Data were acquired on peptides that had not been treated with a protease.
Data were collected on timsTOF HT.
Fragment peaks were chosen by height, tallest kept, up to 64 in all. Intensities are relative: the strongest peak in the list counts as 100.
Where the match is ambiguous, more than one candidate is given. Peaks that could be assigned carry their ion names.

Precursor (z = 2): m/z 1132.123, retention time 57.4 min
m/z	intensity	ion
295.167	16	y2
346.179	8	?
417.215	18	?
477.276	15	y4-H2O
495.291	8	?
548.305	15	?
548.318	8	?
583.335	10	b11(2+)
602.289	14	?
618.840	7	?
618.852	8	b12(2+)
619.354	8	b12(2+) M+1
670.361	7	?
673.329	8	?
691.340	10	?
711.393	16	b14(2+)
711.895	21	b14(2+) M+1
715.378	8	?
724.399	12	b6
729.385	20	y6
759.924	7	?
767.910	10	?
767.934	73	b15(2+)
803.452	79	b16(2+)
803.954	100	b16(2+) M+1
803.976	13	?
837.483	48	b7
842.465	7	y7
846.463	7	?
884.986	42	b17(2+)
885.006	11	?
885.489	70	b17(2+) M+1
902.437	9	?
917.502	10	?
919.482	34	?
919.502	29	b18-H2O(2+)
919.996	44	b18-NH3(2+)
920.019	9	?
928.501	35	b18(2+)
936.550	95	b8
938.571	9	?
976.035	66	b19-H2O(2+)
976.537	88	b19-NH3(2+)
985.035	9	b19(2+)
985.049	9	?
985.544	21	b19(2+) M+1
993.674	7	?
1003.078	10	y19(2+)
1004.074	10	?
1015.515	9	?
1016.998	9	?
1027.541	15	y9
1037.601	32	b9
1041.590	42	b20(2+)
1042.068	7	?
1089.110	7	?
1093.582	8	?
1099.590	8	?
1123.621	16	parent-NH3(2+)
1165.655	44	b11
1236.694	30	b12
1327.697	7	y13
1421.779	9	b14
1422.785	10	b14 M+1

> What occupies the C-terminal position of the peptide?
Tyrosine, i.e. Y.

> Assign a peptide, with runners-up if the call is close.
(+42.01)-SEPIRVLVTGAAGQIAYSLLY
Match probability: 0.99

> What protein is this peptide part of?
Malate dehydrogenase, cytoplasmic (Mdh1, P14152), residues 2 to 22.